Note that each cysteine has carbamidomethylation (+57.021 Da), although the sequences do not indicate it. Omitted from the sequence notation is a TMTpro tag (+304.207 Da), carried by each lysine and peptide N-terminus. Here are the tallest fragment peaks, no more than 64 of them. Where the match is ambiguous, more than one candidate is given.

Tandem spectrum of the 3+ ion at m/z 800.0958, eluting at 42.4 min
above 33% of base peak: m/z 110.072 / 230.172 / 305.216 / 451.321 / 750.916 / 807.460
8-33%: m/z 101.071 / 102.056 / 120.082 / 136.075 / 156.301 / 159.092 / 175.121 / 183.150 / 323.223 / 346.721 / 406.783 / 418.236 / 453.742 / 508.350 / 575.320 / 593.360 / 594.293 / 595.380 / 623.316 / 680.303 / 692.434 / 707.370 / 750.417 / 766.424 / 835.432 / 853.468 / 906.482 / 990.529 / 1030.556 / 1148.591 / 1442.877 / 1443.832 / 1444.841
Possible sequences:
#1 ECLQALEFLHSNQVIHR, 0.99
Modified residues: only the fixed ones; Share of listed intensity explained: 45%; Protein: Serine/threonine-protein kinase PAK 1 (Pak1, O88643); Location: 372-388
What each peak is: 175.121 y1, 766.424 y6, 853.468 y7, 990.529 y8, 594.293 b2, 707.370 b3, 835.432 b4, 906.482 b5, 1148.591 b7, 418.236 y7-H2O 2+, 101.071 immonium Q, 102.056 immonium E, 110.072 immonium H, 120.082 immonium F, 305.216 intact tag

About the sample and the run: The sample derives from Mus musculus. Conditions of this sample: material: medial prefrontal cortex. The enzyme used for digestion was trypsin. For these measurements the instrument was Orbitrap Fusion Lumos.